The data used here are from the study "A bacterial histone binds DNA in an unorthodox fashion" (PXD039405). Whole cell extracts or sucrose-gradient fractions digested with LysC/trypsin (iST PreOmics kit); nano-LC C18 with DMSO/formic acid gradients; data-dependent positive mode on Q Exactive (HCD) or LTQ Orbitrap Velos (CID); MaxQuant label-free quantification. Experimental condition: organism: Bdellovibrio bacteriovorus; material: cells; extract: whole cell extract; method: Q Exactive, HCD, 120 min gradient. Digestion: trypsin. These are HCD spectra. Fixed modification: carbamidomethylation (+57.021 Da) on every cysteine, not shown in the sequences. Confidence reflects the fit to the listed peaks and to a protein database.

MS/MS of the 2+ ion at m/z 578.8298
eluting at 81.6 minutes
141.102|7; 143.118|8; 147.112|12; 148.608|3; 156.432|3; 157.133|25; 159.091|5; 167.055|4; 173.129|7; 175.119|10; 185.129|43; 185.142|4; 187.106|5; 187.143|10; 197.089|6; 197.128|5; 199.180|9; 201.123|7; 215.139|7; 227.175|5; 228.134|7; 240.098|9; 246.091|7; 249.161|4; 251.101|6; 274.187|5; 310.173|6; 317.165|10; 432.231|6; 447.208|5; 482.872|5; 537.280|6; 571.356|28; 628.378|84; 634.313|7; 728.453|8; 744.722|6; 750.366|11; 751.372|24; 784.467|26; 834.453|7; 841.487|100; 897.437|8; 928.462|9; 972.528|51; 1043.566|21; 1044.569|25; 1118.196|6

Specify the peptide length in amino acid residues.
The peptide is 12 residues long.

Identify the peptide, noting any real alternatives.
IAMGGVGPTVVR
Confidence: confident

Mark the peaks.
157.133 a(2), 173.129 int. TV-CO, 175.119 y(1), 185.129 b(2), 201.123 int. TV, 246.091 int. MGG, 274.187 y(2), 571.356 y(5), 628.378 y(6), 784.467 y(8), 841.487 y(9), 972.528 y(10), 1043.566 y(11), 1044.569 y(11) iso1